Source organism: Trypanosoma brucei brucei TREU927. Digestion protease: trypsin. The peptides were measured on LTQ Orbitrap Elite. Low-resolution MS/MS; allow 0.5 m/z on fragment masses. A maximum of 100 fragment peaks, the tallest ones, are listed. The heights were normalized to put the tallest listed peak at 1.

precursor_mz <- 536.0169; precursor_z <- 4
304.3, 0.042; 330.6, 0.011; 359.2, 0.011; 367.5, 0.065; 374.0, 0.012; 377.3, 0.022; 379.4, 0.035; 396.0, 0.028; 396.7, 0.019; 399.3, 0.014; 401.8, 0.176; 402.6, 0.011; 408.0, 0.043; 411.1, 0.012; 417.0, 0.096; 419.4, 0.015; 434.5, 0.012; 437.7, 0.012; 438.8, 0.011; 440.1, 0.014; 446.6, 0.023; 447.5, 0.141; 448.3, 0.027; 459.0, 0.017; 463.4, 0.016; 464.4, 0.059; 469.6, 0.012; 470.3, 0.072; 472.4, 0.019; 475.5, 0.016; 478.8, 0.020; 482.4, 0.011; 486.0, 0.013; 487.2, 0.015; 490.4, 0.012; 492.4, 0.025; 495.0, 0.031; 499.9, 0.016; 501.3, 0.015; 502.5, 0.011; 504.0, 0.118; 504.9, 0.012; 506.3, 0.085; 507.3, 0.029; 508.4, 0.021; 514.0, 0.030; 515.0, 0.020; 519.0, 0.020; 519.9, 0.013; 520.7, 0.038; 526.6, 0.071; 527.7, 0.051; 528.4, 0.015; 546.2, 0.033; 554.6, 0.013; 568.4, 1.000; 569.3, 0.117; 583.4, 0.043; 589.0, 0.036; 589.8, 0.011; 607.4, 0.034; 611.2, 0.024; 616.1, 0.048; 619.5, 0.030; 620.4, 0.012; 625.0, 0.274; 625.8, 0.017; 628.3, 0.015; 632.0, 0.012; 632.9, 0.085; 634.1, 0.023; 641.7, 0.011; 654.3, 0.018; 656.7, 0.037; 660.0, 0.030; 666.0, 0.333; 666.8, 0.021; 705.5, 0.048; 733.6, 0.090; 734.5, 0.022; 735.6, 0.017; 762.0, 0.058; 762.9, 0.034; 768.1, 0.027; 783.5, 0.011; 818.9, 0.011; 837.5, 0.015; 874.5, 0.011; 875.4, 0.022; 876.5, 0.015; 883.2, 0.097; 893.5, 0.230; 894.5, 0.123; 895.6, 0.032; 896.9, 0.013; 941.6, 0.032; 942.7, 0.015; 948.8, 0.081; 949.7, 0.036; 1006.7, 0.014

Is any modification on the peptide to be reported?
Yes. To report: carbamidomethylation on C12.

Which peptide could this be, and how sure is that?
VRHVDPSTNEIC(+57.02)NIEMVK
P(correct): 99%

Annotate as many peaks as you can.
568.4	y9++ or b10++
666.0	b17+++
625.0	b11++
893.5	y7
894.5	y7 13C
504.0	b9++ or y8++
883.2	b15++
417.0	b11+++
733.6	y6
506.3	y4
632.9	b16+++
948.8	b16++
762.0	b13++
607.4	b5
619.5	y5
507.3	y4 13C
768.1	y13++
492.4	b4
734.5	y6 13C
377.3	y3
620.4	y5 13C

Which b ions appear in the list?
b4, b5, b11, b13, b15, b16 and b17.

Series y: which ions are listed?
y3, y4, y5, y6, y7 and y13.